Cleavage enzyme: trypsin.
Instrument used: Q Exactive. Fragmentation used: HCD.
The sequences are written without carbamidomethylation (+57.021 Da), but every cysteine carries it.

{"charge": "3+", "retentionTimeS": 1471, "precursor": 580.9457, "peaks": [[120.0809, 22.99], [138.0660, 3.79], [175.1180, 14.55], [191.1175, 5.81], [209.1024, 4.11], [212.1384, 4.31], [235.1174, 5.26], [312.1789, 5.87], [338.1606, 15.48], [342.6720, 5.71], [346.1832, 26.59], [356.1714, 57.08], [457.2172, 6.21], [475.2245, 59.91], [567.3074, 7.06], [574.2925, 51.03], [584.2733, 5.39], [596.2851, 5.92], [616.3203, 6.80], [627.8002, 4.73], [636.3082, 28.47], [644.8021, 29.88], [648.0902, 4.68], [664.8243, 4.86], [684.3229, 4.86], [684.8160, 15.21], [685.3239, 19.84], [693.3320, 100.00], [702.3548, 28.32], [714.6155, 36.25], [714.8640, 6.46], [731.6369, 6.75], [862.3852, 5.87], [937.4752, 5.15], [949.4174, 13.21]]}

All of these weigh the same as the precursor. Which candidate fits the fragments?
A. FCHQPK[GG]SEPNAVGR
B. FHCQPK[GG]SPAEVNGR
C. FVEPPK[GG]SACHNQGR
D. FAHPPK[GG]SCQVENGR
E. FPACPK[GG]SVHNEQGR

D, peptide FAHPPK[GG]SCQVENGR. b and y ion matches: 1 for A, 4 for B, 1 for C, 12 for D and 1 for E.

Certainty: 0.99
Assignments: 693.3320 y11 2+ | 475.2245 y4 | 356.1714 b3 | 574.2925 y5 | 644.8021 y10 2+ | 702.3548 y6 | 346.1832 y3 | 120.0809 Imm-F | 685.3239 y6-NH3 | 338.1606 b3-H2O | 684.8160 y11-NH3 2+ | 175.1180 y1 | 949.4174 y8 | 457.2172 y4-H2O | 596.2851 y9 2+ | 862.3852 y7 | 191.1175 a2 | 342.6720 y6-H2O 2+ | 584.2733 b9 2+ | 235.1174 internal HP | 684.3229 y11-H2O 2+ | 209.1024 internal AH